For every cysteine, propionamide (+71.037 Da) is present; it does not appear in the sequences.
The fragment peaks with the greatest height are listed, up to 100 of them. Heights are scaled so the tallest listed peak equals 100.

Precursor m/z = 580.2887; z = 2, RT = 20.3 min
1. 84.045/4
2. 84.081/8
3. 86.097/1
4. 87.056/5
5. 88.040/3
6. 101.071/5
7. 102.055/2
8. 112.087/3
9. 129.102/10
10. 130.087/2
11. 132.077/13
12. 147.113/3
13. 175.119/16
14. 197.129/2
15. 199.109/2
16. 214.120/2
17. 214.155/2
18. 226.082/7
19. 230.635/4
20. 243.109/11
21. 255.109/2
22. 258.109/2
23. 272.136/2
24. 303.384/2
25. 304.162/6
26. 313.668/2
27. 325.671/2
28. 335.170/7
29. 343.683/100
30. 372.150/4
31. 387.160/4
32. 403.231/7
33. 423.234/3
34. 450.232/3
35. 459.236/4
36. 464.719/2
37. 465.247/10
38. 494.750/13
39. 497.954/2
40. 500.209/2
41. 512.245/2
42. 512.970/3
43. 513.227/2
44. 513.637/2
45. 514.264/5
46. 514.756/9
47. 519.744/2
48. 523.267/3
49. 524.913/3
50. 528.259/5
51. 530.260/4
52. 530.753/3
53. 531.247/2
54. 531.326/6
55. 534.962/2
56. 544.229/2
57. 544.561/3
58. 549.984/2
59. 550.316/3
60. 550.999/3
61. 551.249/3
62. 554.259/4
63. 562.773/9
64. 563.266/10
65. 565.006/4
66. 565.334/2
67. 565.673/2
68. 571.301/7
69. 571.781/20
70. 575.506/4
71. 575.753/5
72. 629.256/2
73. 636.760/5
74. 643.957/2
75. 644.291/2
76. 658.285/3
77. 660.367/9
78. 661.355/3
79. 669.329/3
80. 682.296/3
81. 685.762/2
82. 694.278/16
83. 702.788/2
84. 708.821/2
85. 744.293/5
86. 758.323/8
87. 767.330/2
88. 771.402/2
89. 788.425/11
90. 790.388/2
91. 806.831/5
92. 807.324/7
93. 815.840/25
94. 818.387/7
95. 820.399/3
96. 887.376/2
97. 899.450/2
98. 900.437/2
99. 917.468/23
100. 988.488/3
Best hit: NQEQEKVER
Certainty: 99%
Formula: C46H78N16O19 | Calculated monoisotopic mass: 1158.5629 Da | Share of listed intensity explained: 31% | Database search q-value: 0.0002 | Neutral mass: 1158.563 Da | Order not fixed by the main ion series: none
Explained peaks:
84.045,imm. E-H2O
84.081,imm. K-NH3
87.056,a1
101.071,imm. Q
102.055,imm. E
112.087,imm. R-NH3
175.119,y1
226.082,b2-NH3
243.109,b2
304.162,y2
372.150,b3
403.231,y3
450.232,y7-H2O^2
459.236,y7^2
500.209,b4
514.264,y8-H2O^2
514.756,y8-NH3^2
523.267,y8^2
531.326,y4
571.781,parent-NH3^2
629.256,b5
660.367,y5
771.402,y6-NH3
788.425,y6
899.450,y7-H2O
900.437,y7-NH3
917.468,y7

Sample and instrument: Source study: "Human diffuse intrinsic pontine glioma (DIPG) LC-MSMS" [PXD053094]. Derived from Homo sapiens. Experimental condition: material: anti-Flag immunoprecipitate from whole-cell lysate; extract: Flag affinity pull-down, SDS-PAGE gel bands. Protein cleavage by trypsin. For these measurements the instrument was Q Exactive HF and fragmentation was done by HCD.